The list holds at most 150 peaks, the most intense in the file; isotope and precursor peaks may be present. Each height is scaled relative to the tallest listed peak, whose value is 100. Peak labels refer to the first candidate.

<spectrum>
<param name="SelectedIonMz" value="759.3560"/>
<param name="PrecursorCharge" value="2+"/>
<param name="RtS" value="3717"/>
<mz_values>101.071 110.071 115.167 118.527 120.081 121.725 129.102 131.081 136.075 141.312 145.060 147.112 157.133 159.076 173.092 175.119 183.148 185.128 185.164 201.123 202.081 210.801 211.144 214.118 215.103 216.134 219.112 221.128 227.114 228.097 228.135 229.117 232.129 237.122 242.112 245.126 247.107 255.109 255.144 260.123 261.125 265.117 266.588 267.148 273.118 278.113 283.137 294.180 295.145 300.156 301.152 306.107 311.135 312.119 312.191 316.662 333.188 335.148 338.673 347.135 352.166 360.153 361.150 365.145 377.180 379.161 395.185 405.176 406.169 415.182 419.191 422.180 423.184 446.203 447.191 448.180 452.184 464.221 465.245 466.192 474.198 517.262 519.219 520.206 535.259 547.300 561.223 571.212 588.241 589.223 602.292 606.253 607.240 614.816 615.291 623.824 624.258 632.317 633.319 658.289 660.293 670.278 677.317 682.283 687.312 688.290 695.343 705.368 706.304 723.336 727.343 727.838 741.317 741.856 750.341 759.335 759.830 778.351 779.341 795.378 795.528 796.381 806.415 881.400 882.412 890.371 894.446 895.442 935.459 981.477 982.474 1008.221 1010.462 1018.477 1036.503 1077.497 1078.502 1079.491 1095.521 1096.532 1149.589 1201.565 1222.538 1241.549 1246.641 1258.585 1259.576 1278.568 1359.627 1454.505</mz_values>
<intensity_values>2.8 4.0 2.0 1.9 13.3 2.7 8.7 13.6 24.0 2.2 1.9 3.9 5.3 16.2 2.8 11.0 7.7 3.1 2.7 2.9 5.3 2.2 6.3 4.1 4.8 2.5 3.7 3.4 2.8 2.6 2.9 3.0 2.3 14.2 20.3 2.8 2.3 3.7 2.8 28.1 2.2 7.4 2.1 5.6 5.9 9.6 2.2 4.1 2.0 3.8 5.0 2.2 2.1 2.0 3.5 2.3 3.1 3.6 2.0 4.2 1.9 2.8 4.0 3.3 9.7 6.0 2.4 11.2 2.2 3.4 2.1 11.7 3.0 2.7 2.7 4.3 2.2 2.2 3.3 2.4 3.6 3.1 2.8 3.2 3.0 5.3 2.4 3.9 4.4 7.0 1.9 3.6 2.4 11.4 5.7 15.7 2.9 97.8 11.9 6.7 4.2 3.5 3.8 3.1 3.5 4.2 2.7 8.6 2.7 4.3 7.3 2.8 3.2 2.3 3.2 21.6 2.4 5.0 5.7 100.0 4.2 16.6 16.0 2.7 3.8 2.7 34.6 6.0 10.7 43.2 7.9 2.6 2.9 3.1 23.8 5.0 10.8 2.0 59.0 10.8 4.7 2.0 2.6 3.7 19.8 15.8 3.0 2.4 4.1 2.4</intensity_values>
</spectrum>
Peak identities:
- y1+ +R, 175.119
- y2+ +C(+57.02), 335.148
- y3+ +S, 422.180
- y4+ +L, 535.259
- y5+ +P, 632.317
- y6+ +Y, 795.378
- y7+ +V, 894.446
- y8+ +S, 981.477
- y9+ +N, 1095.521
- y10+ +Y, 1258.585
- y11+ +T, 1359.627
- b2+ +SA, 159.076
- b3+ +T, 260.123
- b6+ +YNS, 624.258
- y5-NH3+, 615.291
- y6-NH3+, 778.351
- y10-NH3+, 1241.549
- b3-H2O+, 242.112
- b4-H2O+, 405.176
- b5-H2O+, 519.219
- b5-NH3+, 520.206
- b6-H2O+, 606.253
- b6-NH3+, 607.240
- b7-NH3+, 706.304
- b10-NH3+, 1079.491
- a2+, 131.081
- a3+, 232.129
- p-H2O++, 750.341
- internal AT, 173.092
- internal PL-CO, 183.148
- internal LS, 201.123
- internal NS, 202.081
- internal PL, 211.144
- internal TY-CO, 237.122
- internal TY-H2O, 247.107
- internal TY, 265.117
- internal YN, 278.113
- internal NSV-H2O, 283.137
- internal NSV, 301.152
- internal YNS-H2O, 347.135
- internal LSC(+57.02), 361.150
- internal YNS, 365.145
- internal TYN, 379.161
- internal TYNS, 466.192
- immonium Y, 136.075
- b3+ M+1, 261.125
- y3+ M+1, 423.184
- y5+ M+1, 633.319
- y6+ M+1, 796.381
- y7+ M+1, 895.442
- y8+ M+1, 982.474
- y9+ M+1, 1096.532
First choice: SATYNSVYPLSC(+57.02)R (99%)
Formula: C65H100N18O22S
Monoisotopic mass: 1516.6980 Da
Explained intensity: 60%
Bonds covered: 11 of 12
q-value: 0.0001
Taxon: Marchantia polymorpha

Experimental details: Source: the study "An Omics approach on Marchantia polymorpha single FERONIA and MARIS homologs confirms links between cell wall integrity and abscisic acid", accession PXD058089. The sample is from Marchantia polymorpha. Sample details: run type: fraction series; material: thallus with rhizoids; pooled conditions: Tak-1, Tak-2, Mpfer-1, Mpmri-1; extract: strong cation exchange fractionation; fraction: SCX fraction 6. The protease used was trypsin. Run on Q Exactive Plus, fragmented with HCD.